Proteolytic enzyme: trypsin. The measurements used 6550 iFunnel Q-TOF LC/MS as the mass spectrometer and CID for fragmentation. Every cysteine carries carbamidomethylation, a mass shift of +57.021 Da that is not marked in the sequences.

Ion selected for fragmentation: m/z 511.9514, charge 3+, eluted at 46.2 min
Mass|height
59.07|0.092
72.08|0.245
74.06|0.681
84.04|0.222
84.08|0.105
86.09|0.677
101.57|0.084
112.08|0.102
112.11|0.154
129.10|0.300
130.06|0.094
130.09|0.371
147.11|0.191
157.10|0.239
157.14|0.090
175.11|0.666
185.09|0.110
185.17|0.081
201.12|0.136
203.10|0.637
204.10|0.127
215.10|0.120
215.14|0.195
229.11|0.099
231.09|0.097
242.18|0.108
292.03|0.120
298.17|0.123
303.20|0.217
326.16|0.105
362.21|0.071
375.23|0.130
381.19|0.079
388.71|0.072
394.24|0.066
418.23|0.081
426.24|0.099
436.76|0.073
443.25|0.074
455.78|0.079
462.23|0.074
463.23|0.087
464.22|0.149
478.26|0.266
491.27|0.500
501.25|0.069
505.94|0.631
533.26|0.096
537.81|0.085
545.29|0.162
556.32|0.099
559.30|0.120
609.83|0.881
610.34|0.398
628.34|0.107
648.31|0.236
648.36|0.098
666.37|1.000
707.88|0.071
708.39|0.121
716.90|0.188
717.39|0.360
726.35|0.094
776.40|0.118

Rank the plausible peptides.
TTITEVIKTEDGVK 99%

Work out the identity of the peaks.
72.08 imm. V, 74.06 y(1) 2+, 84.04 imm. E-H2O, 84.08 imm. K-NH3, 86.09 imm. L/I, 129.10 y(1)-H2O, 130.09 y(1)-NH3, 147.11 y(1), 157.10 internal-GV, 175.11 a(2), 185.09 b(2)-H2O, 203.10 b(2), 215.14 internal-TI, 298.17 b(3)-H2O, 303.20 y(3), 388.71 y(7) 2+, 418.23 y(4), 443.25 internal-ITEV, 478.26 y(13) 3+, 505.94 parent-H2O 3+, 559.30 y(10) 2+, 609.83 y(11) 2+, 648.31 y(6), 666.37 y(12) 2+, 707.88 y(13)-H2O 2+, 708.39 y(13)-NH3 2+, 716.90 y(13) 2+, 776.40 y(7)